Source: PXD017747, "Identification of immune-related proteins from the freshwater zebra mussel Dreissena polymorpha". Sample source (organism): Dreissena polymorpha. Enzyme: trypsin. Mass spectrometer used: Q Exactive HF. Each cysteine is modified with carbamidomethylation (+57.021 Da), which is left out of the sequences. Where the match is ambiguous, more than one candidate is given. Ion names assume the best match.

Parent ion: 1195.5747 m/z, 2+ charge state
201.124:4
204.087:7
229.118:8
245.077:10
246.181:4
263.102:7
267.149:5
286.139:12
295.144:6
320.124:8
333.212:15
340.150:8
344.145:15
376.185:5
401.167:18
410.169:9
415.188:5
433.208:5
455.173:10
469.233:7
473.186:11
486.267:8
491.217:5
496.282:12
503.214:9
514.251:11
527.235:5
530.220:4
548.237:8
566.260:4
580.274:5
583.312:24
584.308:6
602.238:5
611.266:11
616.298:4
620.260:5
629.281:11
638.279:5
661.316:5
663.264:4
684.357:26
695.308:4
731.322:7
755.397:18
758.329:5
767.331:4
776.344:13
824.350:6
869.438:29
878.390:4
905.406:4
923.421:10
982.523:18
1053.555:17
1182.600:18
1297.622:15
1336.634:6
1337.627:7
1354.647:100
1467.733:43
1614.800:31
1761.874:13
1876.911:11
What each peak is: 246.18 y2 +VK, 333.21 y3 +S, 496.28 y4 +Y, 583.31 y5 +S, 684.36 y6 +T, 755.40 y7 +A, 869.44 y8 +N, 982.52 y9 +L, 1053.56 y10 +A, 1182.60 y11 +E, 1297.62 y12 +D, 1354.65 y13 +G, 1467.73 y14 +I, 1614.80 y15 +F, 1761.87 y16 +F, 1876.91 y17 +D, 286.14 b3 +GVE, 401.17 b4 +D, 514.25 b5 +L, 629.28 b6 +D, 776.34 b7 +F, 923.42 b8 +F, 1336.63 y13-H2O, 1337.63 y13-NH3, 611.27 b6-H2O, 758.33 b7-H2O, 905.41 b8-H2O, 201.12 VE-CO internal, 229.12 VE internal, 245.08 ED internal, 263.10 DF internal, 267.15 FF-CO internal, 295.14 FF internal, 344.15 VED internal, 376.19 LDF internal, 410.17 DFF internal, 433.21 FIGD internal, 473.19 EDLD internal, 491.22 DLDF internal
Peptide candidates:
1. GVEDLDFFIGDEALNATSYSVK, probability 0.99
Modifications: none
Chemical formula: C107H160N24O38
Theoretical neutral mass: 2389.1325 Da
Protein: Actin-related protein 3 (DPMN_061012, A0A9D4C722)
Species: Dreissena polymorpha
Stretches of unproven order: G1-E3, V21-K22